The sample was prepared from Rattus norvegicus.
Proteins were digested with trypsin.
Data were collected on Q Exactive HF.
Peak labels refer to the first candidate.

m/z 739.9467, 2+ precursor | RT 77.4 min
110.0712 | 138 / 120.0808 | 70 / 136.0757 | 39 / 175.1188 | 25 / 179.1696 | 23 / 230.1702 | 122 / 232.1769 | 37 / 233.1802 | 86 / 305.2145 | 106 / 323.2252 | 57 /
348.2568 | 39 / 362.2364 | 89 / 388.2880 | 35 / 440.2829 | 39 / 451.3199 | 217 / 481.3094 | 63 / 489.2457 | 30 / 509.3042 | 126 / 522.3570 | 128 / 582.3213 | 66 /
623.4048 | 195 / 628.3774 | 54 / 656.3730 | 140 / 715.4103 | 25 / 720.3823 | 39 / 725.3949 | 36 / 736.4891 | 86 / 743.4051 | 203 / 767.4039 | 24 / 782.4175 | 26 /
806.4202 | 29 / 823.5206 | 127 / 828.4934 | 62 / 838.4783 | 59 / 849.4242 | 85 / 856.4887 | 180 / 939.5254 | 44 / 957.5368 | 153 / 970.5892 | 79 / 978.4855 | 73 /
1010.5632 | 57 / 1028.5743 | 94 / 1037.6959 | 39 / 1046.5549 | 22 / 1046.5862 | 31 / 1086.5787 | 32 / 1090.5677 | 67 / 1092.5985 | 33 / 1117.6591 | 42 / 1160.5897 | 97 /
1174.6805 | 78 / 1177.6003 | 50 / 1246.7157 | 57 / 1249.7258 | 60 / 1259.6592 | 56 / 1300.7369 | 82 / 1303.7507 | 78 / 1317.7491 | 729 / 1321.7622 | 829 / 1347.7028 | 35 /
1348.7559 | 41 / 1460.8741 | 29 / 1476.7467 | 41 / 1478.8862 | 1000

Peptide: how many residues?
Residue count: 8.

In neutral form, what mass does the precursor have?
Applying (m/z − 1.00728) × 2 yields 1477.879 Da.

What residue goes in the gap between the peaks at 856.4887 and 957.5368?
The spacing comes out at 101.0481. That corresponds to threonine (T), residue mass 101.0477.

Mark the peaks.
451.3199 y1
522.3570 y2
623.4048 y3
736.4891 y4
823.5206 y5
970.5892 y6
1117.6591 y7
362.2364 b1
509.3042 b2
656.3730 b3
743.4051 b4
856.4887 b5
957.5368 b6
1028.5743 b7
725.3949 b4-H2O
838.4783 b5-H2O
939.5254 b6-H2O
1010.5632 b7-H2O
481.3094 a2
628.3774 a3
715.4103 a4
828.4934 a5
1478.8862 precursor
120.0808 Imm-F
305.2145 intact tag

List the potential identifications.
(tmtpro)-GFFSLTAK(tmtpro)
Match confidence: 99%
Alternatives: none close

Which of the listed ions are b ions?
b1, b2, b3, b4, b5, b6 and b7.